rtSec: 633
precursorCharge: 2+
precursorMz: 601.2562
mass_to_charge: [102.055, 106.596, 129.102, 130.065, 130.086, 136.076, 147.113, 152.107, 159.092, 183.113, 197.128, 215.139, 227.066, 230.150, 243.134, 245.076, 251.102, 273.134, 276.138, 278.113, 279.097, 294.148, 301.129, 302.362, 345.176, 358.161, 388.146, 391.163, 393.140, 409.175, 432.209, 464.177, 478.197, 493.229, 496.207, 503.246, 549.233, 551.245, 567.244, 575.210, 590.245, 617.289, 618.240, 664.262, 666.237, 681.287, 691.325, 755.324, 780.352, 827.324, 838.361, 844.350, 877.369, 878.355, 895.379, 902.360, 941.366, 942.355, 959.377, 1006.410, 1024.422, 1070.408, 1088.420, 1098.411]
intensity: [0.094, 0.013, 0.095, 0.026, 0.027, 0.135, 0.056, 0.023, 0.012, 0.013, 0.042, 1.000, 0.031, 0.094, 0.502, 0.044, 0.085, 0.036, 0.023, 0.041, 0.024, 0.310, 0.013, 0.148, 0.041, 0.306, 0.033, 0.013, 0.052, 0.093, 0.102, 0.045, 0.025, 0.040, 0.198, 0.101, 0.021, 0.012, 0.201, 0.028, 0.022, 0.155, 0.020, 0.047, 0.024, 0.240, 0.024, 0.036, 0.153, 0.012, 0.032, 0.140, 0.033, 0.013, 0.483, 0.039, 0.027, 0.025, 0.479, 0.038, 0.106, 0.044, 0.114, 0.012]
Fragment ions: 102.055 = Imm-E, 129.102 = y1-H2O, 130.086 = y1-NH3, 136.076 = Imm-Y, 147.113 = y1, 215.139 = a2, 227.066 = int(ED-H2O), 230.150 = y2-CH4SO, 243.134 = b2, 245.076 = int(ED), 251.102 = int(DY-CO), 276.138 = y2-H2O, 278.113 = int(YN), 279.097 = int(DY), 294.148 = y2, 345.176 = y3-CH4SO, 358.161 = b3, 388.146 = int(NASD), 391.163 = y3-H2O, 393.140 = int(DYN), 409.175 = y3, 432.209 = y4-CH4SO, 464.177 = int(DYNA), 478.197 = y4-H2O, 496.207 = y4, 503.246 = y5-CH4SO, 549.233 = y5-H2O, 567.244 = y5, 617.289 = y6-CH4SO, 618.240 = b5-NH3, 664.262 = y6-NH3, 681.287 = y6, 780.352 = y7-CH4SO, 827.324 = y7-NH3, 844.350 = y7, 895.379 = y8-CH4SO, 941.366 = y8-H2O, 942.355 = y8-NH3, 959.377 = y8, 1024.422 = y9-CH4SO, 1070.408 = y9-H2O, 1088.420 = y9
Proposed sequence: LEDYNASDM(ox)K
Reliability: secure
Chemical formula: C49H76N12O21S; Calculated monoisotopic mass: 1200.4969 Da; Precursor error: +0.8 ppm; Cleavages seen: 9 of 9; Observed mass: 1200.498 Da

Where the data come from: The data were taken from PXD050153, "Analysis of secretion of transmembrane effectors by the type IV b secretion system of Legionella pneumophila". The sample derives from Legionella pneumophila. Peptides were produced with trypsin as the protease. Spectra were recorded on Q Exactive using HCD fragmentation.